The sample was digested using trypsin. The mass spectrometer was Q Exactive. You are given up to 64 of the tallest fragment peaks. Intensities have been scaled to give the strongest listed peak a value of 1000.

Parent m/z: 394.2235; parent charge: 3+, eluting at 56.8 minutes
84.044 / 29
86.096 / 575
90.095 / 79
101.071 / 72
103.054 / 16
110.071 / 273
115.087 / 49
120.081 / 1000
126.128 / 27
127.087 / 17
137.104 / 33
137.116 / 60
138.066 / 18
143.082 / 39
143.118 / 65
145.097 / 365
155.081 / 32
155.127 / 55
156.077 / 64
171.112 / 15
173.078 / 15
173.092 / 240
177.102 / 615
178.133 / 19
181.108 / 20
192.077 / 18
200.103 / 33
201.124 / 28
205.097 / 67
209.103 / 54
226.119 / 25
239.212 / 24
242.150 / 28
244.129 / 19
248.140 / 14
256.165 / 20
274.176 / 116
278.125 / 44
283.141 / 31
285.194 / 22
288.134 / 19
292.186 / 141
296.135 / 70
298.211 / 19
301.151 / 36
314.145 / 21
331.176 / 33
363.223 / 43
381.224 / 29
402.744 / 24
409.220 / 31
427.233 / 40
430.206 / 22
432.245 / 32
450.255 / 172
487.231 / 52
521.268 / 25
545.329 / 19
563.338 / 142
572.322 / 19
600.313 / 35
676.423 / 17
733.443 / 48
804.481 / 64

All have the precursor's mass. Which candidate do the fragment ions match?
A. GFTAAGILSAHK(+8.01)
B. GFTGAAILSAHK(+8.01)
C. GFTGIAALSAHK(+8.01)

A. The number of matched b and y ions is 10 for A, 7 for B and 6 for C.

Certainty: 99%
Fragment ions: immonium L/I at 86.096, immonium H at 110.071, int AA-CO at 115.087, immonium F at 120.081, y_1-H2O at 137.116, int AA at 143.082, int GI-CO at 143.118, int TA-CO at 145.097, int TA-H2O at 155.081, y_1 at 155.127, int GI at 171.112, int TA at 173.092, a_2 at 177.102, int AH-CO at 181.108, int AAG at 200.103, int LS at 201.124, b_2 at 205.097, int AH at 209.103, int TAA-H2O at 226.119, int AGI at 242.150, int TAA at 244.129, y_2-H2O at 274.176, int SAH-H2O at 278.125, b_3-H2O at 288.134, y_2 at 292.186, int SAH at 296.135, int TAAG at 301.151, y_3 at 363.223, y_8^2+ at 402.744, int LSAH at 409.220, b_5-H2O at 430.206, y_4-H2O at 432.245, y_4 at 450.255, b_6-H2O at 487.231, y_5-H2O at 545.329, y_5 at 563.338, b_7-H2O at 600.313, y_6 at 676.423, y_7 at 733.443, y_8 at 804.481